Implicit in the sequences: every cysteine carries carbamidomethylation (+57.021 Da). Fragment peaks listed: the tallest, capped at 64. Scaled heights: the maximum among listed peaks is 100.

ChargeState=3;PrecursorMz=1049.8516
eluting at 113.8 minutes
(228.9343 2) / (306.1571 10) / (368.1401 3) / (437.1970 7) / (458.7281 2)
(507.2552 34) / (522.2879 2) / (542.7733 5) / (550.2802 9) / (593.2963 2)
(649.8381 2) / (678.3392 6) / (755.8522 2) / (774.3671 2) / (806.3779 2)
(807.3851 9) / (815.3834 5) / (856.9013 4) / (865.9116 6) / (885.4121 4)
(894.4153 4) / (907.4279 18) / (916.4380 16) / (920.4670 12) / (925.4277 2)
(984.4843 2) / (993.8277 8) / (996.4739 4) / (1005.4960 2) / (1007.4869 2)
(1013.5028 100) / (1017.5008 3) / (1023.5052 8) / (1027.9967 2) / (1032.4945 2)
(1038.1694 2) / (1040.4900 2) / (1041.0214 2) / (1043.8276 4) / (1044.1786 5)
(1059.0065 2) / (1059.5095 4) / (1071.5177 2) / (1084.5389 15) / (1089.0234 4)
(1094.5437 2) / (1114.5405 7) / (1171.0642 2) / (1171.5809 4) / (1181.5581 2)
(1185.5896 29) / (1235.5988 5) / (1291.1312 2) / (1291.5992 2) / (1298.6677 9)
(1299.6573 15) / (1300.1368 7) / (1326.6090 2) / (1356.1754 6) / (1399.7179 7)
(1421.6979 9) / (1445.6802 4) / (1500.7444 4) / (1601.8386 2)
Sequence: PAHMLQEISSSYTTTTTITAPPSGNEREK
Conf.: very high
Also possible: none close
PTMs: none
Monoisotopic mass: 3146.5190 Da
Intensity explained: 78%
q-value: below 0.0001
Precursor neutral mass: 3146.533 Da
Order not shown by the fragments: A2-H3, Y12-T13, P22-K29
Assigned peaks: b3 306.1571, b4 437.1970, y8++ 458.7281, y9++ 507.2552, a5 522.2879, y10++ 542.7733, b5 550.2802, y11++ 593.2963, y12++ 649.8381, b6 678.3392, b7 807.3851, b15-H2O++ 815.3834, b16-H2O++ 865.9116, y8 916.4380, b8 920.4670, b17++ 925.4277, y9-NH3 996.4739, b9 1007.4869, y9 1013.5028, y28+++ 1017.5008, b19-H2O++ 1023.5052, b19++ 1032.4945, prec-NH3+++ 1044.1786, b20-H2O++ 1059.0065, b20-NH3++ 1059.5095, y10 1084.5389, b10 1094.5437, y21++ 1114.5405, y22++ 1171.0642, b11 1181.5581, y11 1185.5896, y23++ 1235.5988, y24-NH3++ 1291.1312, y12 1298.6677, b12-H2O 1326.6090, y25++ 1356.1754, y13 1399.7179, y26++ 1421.6979, b13 1445.6802, y14 1500.7444

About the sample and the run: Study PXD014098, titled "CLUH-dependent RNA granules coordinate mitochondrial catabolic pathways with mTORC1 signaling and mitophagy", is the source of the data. This sample is of Mus musculus origin. The sample: material: primary hepatocytes; genotype: liver-specific Cluh knockout. Peptides were produced with trypsin as the protease. Peptides were fragmented with HCD and the spectra were recorded on Q Exactive.